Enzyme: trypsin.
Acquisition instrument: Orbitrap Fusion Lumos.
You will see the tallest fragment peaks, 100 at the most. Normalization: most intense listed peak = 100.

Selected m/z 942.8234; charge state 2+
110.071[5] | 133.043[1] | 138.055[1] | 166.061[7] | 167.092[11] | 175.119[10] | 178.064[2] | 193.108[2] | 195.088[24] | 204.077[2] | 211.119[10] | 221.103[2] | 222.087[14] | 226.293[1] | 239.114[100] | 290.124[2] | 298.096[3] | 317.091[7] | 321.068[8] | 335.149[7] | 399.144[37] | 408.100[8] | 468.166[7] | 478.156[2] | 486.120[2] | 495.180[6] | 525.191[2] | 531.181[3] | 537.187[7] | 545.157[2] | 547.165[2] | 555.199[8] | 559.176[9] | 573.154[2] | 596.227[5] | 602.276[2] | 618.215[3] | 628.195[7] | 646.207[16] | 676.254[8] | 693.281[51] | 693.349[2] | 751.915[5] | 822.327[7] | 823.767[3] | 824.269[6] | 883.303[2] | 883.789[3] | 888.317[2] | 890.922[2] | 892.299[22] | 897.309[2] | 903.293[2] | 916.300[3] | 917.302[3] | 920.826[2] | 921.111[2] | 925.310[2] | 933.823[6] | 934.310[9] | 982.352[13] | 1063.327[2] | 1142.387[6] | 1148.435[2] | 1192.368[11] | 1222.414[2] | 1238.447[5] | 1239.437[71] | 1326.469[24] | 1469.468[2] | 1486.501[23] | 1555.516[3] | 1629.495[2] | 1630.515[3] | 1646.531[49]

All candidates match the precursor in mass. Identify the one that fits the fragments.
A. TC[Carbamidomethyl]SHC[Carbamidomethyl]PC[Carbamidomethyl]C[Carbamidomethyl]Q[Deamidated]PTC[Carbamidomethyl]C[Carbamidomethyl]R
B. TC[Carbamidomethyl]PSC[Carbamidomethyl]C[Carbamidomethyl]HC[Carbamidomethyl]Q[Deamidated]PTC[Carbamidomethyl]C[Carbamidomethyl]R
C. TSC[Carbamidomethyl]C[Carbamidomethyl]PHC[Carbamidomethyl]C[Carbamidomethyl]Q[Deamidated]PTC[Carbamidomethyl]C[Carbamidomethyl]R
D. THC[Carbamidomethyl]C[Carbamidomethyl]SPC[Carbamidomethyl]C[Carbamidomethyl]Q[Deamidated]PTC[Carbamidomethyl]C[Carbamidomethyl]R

D, i.e. THC[Carbamidomethyl]C[Carbamidomethyl]SPC[Carbamidomethyl]C[Carbamidomethyl]Q[Deamidated]PTC[Carbamidomethyl]C[Carbamidomethyl]R.

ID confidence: 99%
Assigned peaks: 239.114 is b2, 1239.437 is y9, 693.281 is y5, 1646.531 is y12, 399.144 is b3, 1326.469 is y10, 1486.501 is y11, 892.299 is y13++, 646.207 is b5, 982.352 is y7, 1192.368 is b9, 175.119 is y1, 211.119 is a2, 934.310 is precursor-NH3++, 559.176 is b4, 676.254 is y5-NH3, 321.068 is int(C[Carbamidomethyl]C[Carbamidomethyl]), 408.100 is int(C[Carbamidomethyl]C[Carbamidomethyl]S), 335.149 is y2, 822.327 is y6, 628.195 is b5-H2O, 495.180 is y3, 933.823 is precursor-H2O++, 1142.387 is y8, 110.071 is imm(H), 596.227 is y4, 618.215 is a5, 298.096 is int(HC[Carbamidomethyl]), 883.789 is y13-NH3++, 531.181 is a4, 823.767 is y12++, 1629.495 is y12-NH3, 903.293 is b7, 1063.327 is b8, 221.103 is b2-H2O, 1469.468 is y11-NH3, 1222.414 is y9-NH3, 545.157 is int(HC[Carbamidomethyl]C[Carbamidomethyl]S), 478.156 is y3-NH3, 547.165 is int(PC[Carbamidomethyl]C[Carbamidomethyl]Q[Deamidated]), 133.043 is imm(C(cam))